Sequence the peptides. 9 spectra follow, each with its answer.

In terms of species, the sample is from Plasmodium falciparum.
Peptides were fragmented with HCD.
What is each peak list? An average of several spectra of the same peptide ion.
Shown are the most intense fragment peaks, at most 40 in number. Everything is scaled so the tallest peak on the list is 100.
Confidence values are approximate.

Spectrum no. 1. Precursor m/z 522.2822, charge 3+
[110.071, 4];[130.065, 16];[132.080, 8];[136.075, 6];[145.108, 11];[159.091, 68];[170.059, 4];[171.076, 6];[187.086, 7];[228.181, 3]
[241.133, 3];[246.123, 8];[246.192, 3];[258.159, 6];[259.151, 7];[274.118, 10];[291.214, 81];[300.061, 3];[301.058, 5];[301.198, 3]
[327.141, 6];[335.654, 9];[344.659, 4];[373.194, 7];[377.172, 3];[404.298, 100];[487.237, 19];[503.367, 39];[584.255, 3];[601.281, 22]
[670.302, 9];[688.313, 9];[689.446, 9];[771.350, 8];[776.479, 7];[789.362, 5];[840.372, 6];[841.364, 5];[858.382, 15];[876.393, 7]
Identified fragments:
- y2, 404.298
- y1, 291.214
- immonium W, 159.091
- y3, 503.367
- b4, 601.281
- b3, 487.237
- b7-H2O, 858.382
- intact tag, 145.108
- internal SW, 274.118
- b5, 688.313
- b5-H2O, 670.302
- y4, 689.446
- internal SW-CO, 246.123
- b6-H2O, 771.350
- y5, 776.479
- b2, 373.194
- b1, 259.151
- b7, 876.393
- b6, 789.362
- b4-NH3, 584.255
Best hit: [+144.1021]-NNNNSTSWVLK[+144.1021]
Reliability: very high, 99%
Theoretical neutral mass: 1563.8249 Da
Stretches of unproven order: none

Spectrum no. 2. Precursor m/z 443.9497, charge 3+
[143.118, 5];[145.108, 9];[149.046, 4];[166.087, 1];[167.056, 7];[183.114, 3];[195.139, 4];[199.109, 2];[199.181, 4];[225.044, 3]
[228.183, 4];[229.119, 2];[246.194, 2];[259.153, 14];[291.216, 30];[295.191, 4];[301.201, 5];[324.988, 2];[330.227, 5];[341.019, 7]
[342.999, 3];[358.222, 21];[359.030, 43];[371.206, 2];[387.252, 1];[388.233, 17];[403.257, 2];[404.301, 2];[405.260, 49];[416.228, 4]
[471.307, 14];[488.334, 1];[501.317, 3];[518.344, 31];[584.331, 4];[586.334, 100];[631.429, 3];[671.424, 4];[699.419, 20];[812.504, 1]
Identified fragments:
- b4, 586.334
- y2, 405.260
- y3, 518.344
- y1, 291.216
- b2, 358.222
- b5, 699.419
- y2-NH3, 388.233
- b1, 259.153
- b3, 471.307
- intact tag, 145.108
- a2, 330.227
- a5, 671.424
- y3-NH3, 501.317
- y4, 631.429
- internal LD, 229.119
- b6, 812.504
- y2-H2O, 387.252
Best hit: [+144.1021]-NVLDLLLNK[+144.1021]
Reliability: very high, 99%
Theoretical neutral mass: 1328.8271 Da
Stretches of unproven order: none

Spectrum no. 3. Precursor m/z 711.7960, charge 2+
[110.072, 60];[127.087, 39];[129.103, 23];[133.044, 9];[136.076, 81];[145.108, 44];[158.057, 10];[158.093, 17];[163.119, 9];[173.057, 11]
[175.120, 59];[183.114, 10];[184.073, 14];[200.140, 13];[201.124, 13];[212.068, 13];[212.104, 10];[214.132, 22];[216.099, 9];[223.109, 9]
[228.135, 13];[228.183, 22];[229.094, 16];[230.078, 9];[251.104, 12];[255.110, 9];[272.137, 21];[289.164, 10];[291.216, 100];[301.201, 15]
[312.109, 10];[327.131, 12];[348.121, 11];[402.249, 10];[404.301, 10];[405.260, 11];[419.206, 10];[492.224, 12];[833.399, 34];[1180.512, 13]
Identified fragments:
- immonium Y, 136.076
- y1, 175.120
- intact tag, 145.108
- y6, 833.399
- y2-NH3, 272.137
- y1-NH3, 158.093
- b3-H3PO4, 492.224
- y2, 289.164
- y3-NH3, 419.206
- b1, 312.109
Best hit: [+144.1021]-S[+79.9663]YDSYFFNR
Reliability: very high, 99%
Theoretical neutral mass: 1421.5775 Da
Stretches of unproven order: Y2-D3, S4-F7

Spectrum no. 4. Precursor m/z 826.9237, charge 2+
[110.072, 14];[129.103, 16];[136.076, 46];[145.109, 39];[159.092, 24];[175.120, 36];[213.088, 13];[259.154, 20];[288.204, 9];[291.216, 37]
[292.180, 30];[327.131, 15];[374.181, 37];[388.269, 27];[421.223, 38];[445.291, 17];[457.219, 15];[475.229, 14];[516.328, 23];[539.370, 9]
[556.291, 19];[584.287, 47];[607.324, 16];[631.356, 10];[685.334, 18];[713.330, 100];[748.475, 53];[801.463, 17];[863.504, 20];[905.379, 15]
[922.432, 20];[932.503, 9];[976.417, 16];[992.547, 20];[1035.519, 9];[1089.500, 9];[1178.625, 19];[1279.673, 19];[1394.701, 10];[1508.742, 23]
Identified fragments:
- y6, 748.475
- immonium Y, 136.076
- intact tag, 145.109
- b2, 374.181
- y1, 175.120
- immonium W, 159.092
- y8, 992.547
- b1, 259.154
- y7, 863.504
- y9, 1178.625
- y10, 1279.673
- b7, 976.417
- b3-H2O, 457.219
- b6, 905.379
- b3, 475.229
- y11, 1394.701
- y2, 288.204
- b8, 1089.500
Best hit: [+144.1021]-NDTWEDALYIIR
Reliability: very high, 99%
Theoretical neutral mass: 1651.8328 Da
Stretches of unproven order: Y9-I10

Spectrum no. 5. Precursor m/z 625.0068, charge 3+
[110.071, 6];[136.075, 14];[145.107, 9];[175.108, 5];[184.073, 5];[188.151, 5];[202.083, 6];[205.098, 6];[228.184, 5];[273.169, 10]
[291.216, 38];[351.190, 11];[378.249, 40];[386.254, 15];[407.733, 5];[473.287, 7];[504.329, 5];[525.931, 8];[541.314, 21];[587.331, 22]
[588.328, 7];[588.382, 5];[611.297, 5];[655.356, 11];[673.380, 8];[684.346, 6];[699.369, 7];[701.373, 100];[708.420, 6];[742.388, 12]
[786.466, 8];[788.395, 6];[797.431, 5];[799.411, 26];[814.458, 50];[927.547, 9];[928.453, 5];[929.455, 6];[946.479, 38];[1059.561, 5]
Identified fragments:
- b5, 701.373
- b6, 814.458
- y2, 378.249
- y7, 946.479
- y1, 291.216
- y6, 799.411
- b4, 587.331
- y3, 541.314
- b2, 386.254
- immonium Y, 136.075
- y5, 742.388
- y4, 655.356
- b1, 273.169
- b7, 927.547
- intact tag, 145.107
- a5, 673.380
- a6, 786.466
- b3, 473.287
- b4 isotope, 588.328
- y7-NH3, 929.455
- b5-NH3, 684.346
- internal FG, 205.098
- internal SN, 202.083
- internal SN-H2O, 184.073
- y8, 1059.561
- b6-NH3, 797.431
Best hit: [+144.1021]-QISNNLIFGSNYSK[+144.1021]
Reliability: very high, 99%
Theoretical neutral mass: 1871.9985 Da
Stretches of unproven order: none

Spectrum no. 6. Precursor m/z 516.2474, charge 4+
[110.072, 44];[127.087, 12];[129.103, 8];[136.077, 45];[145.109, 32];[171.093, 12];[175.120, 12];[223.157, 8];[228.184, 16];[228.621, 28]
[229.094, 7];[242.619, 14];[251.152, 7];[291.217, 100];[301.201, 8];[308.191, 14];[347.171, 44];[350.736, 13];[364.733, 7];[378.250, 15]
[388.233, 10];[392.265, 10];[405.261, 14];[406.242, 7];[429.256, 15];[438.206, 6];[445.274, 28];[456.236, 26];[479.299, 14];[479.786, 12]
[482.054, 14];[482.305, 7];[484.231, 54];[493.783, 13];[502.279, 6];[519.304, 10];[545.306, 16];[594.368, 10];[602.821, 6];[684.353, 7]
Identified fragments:
- y1, 291.217
- b3, 484.231
- immonium Y, 136.077
- immonium H, 110.072
- b2, 347.171
- intact tag, 145.109
- y5++, 445.274
- a3, 456.236
- y7-H3PO4++, 545.306
- b3++, 242.619
- y6-H3PO4++, 479.786
- y2-H2O, 388.233
- internal HI-CO, 223.157
- y9-H3PO4++, 684.353
- y2, 406.242
- internal HI, 251.152
- b6++, 438.206
- internal NK[+144.1021]D, 502.279
- y8-H3PO4++, 602.821
Best hit: [+144.1021]-SDHIYDMS[+79.9663]PNK[+144.1021]DK[+144.1021]
Reliability: very high, 99%
Theoretical neutral mass: 2060.9604 Da
Stretches of unproven order: S1-D2, I4-D6, M7-S8, P9-K11

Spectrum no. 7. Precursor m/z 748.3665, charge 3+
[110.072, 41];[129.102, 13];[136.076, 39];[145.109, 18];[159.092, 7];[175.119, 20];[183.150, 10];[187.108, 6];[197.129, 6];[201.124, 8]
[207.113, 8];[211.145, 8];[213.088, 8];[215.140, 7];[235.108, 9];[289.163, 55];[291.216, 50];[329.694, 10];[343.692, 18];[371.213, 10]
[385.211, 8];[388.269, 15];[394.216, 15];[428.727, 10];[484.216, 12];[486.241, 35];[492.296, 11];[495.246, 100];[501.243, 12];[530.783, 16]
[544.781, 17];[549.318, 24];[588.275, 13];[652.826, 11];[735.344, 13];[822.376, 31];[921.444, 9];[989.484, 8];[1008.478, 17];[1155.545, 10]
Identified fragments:
- b8++, 495.246
- y2, 289.163
- immonium H, 110.072
- b8-H2O++, 486.241
- y7, 822.376
- b4, 549.318
- y1, 175.119
- intact tag, 145.109
- b5++, 343.692
- y9, 1008.478
- b9++, 544.781
- b6++, 394.216
- y5, 588.275
- y6, 735.344
- y4-NH3, 484.216
- y4, 501.243
- b3, 492.296
- b11-H2O++, 652.826
- b7-H2O++, 428.727
- y10, 1155.545
- y8, 921.444
- internal FS, 235.108
- internal FS-CO, 207.113
- internal PD, 213.088
- b8, 989.484
- b6-H2O++, 385.211
- internal SV, 187.108
Best hit: [+144.1021]-SFIGHTSDVFSVSFSPDNR
Reliability: very high, 99%
Theoretical neutral mass: 2242.0776 Da
Stretches of unproven order: S1-I3, S7-D8, P16-D17

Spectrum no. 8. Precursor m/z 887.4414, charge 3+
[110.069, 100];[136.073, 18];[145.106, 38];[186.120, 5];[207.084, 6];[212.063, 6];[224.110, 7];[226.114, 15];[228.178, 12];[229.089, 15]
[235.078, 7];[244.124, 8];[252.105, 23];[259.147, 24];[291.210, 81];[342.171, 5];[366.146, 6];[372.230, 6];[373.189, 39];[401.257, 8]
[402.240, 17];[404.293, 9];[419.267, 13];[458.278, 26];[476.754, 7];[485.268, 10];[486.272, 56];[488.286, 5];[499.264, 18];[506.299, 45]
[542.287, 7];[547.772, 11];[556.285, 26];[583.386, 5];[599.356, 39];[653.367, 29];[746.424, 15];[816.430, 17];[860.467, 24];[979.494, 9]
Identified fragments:
- immonium H, 110.069
- y1, 291.210
- b3, 486.272
- y3, 506.299
- b2, 373.189
- b4, 599.356
- intact tag, 145.106
- y4, 653.367
- b8++, 556.285
- a3, 458.278
- b6, 860.467
- b1, 259.147
- internal NH, 252.105
- immonium Y, 136.073
- b7++, 499.264
- y2-NH3, 402.240
- y5, 816.430
- b5, 746.424
- internal NN, 229.089
- y2, 419.267
- b8-NH3++, 547.772
- y6, 979.494
- y2-H2O, 401.257
- internal NH-CO, 224.110
- internal NHN, 366.146
- y3-H2O, 488.286
Best hit: [+144.1021]-NNILFNHNVNNNEYYFSQK[+144.1021]
Reliability: very high, 99%
Theoretical neutral mass: 2659.3023 Da
Stretches of unproven order: V9-E13

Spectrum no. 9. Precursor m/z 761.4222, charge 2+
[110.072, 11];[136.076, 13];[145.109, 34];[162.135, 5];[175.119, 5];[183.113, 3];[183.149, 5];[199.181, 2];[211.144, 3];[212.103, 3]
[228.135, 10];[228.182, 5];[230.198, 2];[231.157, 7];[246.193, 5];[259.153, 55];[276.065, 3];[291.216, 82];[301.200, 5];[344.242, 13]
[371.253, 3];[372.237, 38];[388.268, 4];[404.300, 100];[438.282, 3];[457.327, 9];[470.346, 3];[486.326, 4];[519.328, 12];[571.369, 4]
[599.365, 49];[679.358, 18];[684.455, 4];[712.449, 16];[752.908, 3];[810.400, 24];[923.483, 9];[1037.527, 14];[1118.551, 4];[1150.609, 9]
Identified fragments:
- y2, 404.300
- y1, 291.216
- b1, 259.153
- b4, 599.365
- b2, 372.237
- intact tag, 145.109
- y5, 810.400
- y4, 679.358
- b5, 712.449
- y7, 1037.527
- a2, 344.242
- y3, 519.328
- internal LN, 228.135
- y8, 1150.609
- y6, 923.483
- a3, 457.327
- a1, 231.157
- b8, 1118.551
- a4, 571.369
- a5, 684.455
- internal C[+57.0215]D, 276.065
- precursor-NH3++, 752.908
Best hit: [+144.1021]-NILNIMC[+57.0215]DIK[+144.1021]
Reliability: very high, 99%
Theoretical neutral mass: 1520.8298 Da
Stretches of unproven order: none